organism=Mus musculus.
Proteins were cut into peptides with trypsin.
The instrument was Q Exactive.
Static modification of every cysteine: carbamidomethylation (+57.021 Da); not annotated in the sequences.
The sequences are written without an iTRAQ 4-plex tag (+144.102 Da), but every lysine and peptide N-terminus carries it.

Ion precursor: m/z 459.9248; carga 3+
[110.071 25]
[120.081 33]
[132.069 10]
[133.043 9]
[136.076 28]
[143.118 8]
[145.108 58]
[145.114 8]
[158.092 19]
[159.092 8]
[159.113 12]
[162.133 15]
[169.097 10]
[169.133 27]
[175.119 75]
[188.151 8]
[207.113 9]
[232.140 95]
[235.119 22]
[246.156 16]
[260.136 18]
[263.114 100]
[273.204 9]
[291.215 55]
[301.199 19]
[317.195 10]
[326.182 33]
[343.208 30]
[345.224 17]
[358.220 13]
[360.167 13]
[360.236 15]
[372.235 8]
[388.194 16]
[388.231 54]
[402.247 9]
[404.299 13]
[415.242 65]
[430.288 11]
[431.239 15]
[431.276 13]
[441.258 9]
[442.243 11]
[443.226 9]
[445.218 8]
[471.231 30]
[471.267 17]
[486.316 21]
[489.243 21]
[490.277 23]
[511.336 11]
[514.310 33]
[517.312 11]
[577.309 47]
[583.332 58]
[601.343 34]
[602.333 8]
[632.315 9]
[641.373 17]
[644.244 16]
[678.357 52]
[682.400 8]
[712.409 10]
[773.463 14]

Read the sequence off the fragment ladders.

The 3+ precursor at m/z 459.9248 corresponds to a neutral mass of 1376.753 Da.

y series, read from the C-terminus, starting from water plus a proton (19.018):
y1 175.119: +156.101 = R
y2 246.156: +71.037 = A
y3 343.208: +97.052 = P
y4 490.277: +147.069 = F
y5 577.309: +87.032 = S
y6 678.357: +101.048 = T
Last y ion to whole peptide (MH+): 699.40 = an open gap

b series read N-terminus first; origin at a proton (1.007):
b? 301.199: +300.192 = maybe R, or G + V, after taking off the terminal +144.10; order not shown
b? 358.220: +57.021 = G
b? 415.242: +57.022 = G
b? 514.310: +99.068 = V
b? 601.343: +87.033 = S

Across the two ladders, b 601.343 to the complement of y 678.357: 99.07 = V

So far the sequence reads {300.192}GGVSVTSFPAR, with masses in place of the unread parts.

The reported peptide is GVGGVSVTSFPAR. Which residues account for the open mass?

- (itraq4)-GV: calculated 300.192, observed 300.192
Its calculated mass is 1376.753 Da, and the precursor gives 1376.753.

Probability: 0.99
Identified fragments: immonium F = 120.081; tag ion = 145.108; y1-NH3 = 158.092; y1 = 175.119; y2 = 246.156; a2 = 273.204; b2 = 301.199; y3-NH3 = 326.182; y3 = 343.208; b3 = 358.220; b4 = 415.242; a5 = 486.316; y4 = 490.277; b5 = 514.310; y5 = 577.309; b6-H2O = 583.332; b6 = 601.343; y6 = 678.357; b7-H2O = 682.400